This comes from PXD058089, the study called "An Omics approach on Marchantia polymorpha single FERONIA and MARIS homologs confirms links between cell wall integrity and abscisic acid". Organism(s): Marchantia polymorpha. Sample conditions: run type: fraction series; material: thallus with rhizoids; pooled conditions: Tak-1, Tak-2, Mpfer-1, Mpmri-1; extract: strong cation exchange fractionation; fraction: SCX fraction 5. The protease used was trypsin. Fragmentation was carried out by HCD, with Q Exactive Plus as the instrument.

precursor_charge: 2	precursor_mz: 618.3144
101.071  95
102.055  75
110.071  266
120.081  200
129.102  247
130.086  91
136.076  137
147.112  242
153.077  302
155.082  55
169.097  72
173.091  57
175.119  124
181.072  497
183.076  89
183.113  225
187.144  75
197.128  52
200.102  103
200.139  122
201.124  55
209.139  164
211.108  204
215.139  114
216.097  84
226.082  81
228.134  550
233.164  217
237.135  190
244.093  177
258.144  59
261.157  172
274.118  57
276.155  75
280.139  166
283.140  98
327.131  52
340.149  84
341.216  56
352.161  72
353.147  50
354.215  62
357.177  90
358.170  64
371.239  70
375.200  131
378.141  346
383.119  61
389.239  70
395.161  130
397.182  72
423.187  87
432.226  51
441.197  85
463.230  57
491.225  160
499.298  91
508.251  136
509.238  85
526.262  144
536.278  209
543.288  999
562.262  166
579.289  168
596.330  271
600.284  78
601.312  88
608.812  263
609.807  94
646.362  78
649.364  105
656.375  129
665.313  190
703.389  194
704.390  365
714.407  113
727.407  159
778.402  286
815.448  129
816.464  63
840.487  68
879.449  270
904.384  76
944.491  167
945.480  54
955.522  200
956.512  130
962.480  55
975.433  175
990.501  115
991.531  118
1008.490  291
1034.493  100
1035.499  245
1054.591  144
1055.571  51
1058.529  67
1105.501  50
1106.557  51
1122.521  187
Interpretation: LNETLEM[Oxidation]LEK - near certain
Modified residues: oxidation on M7; Molecular formula: C52H90N12O20S; Monoisotopic mass: 1234.6115 Da; Matched intensity: 26%; Cleavages seen: 8 of 9; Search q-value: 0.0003; Source protein: Uncharacterized protein (AXG93_763s1000, A0A176WPL4); Position in protein: 22-31; Precursor neutral mass: 1234.614 Da
Annotated peaks: 102.055 [imm. E]; 129.102 [y1-H2O]; 130.086 [y1-NH3]; 147.112 [y1]; 200.139 [a2]; 211.108 [b2-NH3]; 228.134 [b2]; 258.144 [y2-H2O]; 276.155 [y2]; 340.149 [b3-NH3]; 357.177 [b3]; 389.239 [y3]; 441.197 [b4-NH3]; 536.278 [y4]; 665.313 [y5]; 714.407 [y6-CH4SO]; 778.402 [y6]; 815.448 [y7-CH4SO]; 879.449 [y7]; 944.491 [y8-CH4SO]; 1008.490 [y8]; 1058.529 [y9-CH4SO]; 1105.501 [y9-NH3]